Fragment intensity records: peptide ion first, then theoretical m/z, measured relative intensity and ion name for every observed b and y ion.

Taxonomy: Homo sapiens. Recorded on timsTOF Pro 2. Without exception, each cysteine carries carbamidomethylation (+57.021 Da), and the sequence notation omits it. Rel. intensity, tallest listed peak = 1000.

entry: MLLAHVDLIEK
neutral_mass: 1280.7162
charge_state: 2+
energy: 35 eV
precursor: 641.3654
data:
  - [358.2159, 124, "b3"]
  - [429.2530, 1000, "b4"]
  - [502.3235, 514, "y4"]
  - [566.3119, 924, "b5"]
  - [617.3505, 248, "y5"]
  - [665.3803, 229, "b6"]
  - [716.4189, 438, "y6"]
  - [780.4073, 752, "b7"]
  - [853.4778, 600, "y7"]
  - [893.4913, 438, "b8"]
  - [924.5149, 676, "y8"]
  - [1037.5990, 743, "y9"]
  - [1135.6180, 324, "b10"]

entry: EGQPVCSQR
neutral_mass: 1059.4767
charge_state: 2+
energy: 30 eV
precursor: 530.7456
data:
  - [303.1775, 522, "y2"]
  - [315.1299, 64, "b3"]
  - [390.2096, 535, "y3"]
  - [412.1827, 248, "b4"]
  - [550.2402, 1000, "y4"]
  - [649.3086, 395, "y5"]
  - [746.3614, 987, "y6"]
  - [874.4200, 369, "y7"]

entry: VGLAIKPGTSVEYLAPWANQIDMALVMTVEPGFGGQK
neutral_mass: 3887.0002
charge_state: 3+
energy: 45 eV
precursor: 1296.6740
data:
  - [454.3024, 836, "b5"]
  - [690.3569, 507, "y7"]
  - [717.3765, 149, "y14^2"]
  - [819.3995, 1000, "y8"]
  - [918.4680, 299, "y9"]
  - [1019.5156, 746, "y10"]
  - [1023.6197, 313, "b11"]
  - [1150.5562, 149, "y11"]
  - [1249.6245, 627, "y12"]
  - [1369.7329, 463, "b26^2"]
  - [1428.8097, 149, "b14"]
  - [1435.2532, 194, "b27^2"]
  - [1485.7770, 149, "b28^2"]
  - [1499.8468, 582, "b15"]
  - [1599.8325, 164, "b30^2"]

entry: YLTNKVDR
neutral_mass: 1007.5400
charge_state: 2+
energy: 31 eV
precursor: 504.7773
data:
  - [277.1547, 352, "b2"]
  - [290.1459, 176, "y2"]
  - [378.2024, 176, "b3"]
  - [389.2143, 197, "y3"]
  - [517.3093, 465, "y4"]
  - [631.3522, 1000, "y5"]
  - [732.3999, 859, "y6"]
  - [845.4839, 578, "y7"]

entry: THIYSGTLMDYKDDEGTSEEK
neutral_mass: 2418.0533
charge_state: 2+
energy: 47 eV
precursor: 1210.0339
data:
  - [492.2300, 905, "y4"]
  - [515.2612, 881, "b4"]
  - [659.3148, 262, "b6"]
  - [779.3417, 238, "y7"]
  - [894.3687, 905, "y8"]
  - [1119.5139, 1000, "b10"]

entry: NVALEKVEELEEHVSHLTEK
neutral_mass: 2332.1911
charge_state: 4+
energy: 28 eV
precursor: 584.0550
data:
  - [276.1554, 1000, "y2"]
  - [377.2031, 213, "y3"]
  - [475.7563, 164, "y8^2"]
  - [490.2871, 459, "y4"]
  - [540.2776, 803, "y9^2"]
  - [627.3461, 672, "y5"]
  - [661.3409, 164, "y11^2"]
  - [714.3781, 836, "y6"]
  - [725.8622, 639, "y12^2"]
  - [790.3835, 869, "y13^2"]
  - [813.4465, 443, "y7"]
  - [903.9653, 639, "y15^2"]
  - [968.4866, 508, "y16^2"]
  - [1208.5906, 410, "y10"]

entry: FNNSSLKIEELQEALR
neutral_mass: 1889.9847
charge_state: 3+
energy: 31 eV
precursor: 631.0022
data:
  - [262.1186, 268, "b2"]
  - [359.2401, 491, "y3"]
  - [376.1615, 312, "b3"]
  - [488.2827, 768, "y4"]
  - [517.2693, 1000, "b9^2"]
  - [550.8010, 223, "y9^2"]
  - [614.8484, 804, "y10^2"]
  - [616.3413, 732, "y5"]
  - [638.3326, 98, "b11^2"]
  - [663.3097, 179, "b6"]
  - [671.3904, 509, "y11^2"]
  - [714.9065, 509, "y12^2"]
  - [729.4254, 544, "y6"]
  - [758.4225, 464, "y13^2"]
  - [791.4046, 223, "b7"]
  - [815.4440, 357, "y14^2"]
  - [858.4680, 89, "y7"]
  - [872.4654, 473, "y15^2"]
  - [904.4887, 438, "b8"]
  - [987.5106, 482, "y8"]
  - [1033.5312, 214, "b9"]
  - [1100.5946, 312, "y9"]
  - [1162.5739, 89, "b10"]
  - [1228.6896, 98, "y10"]
  - [1275.6580, 268, "b11"]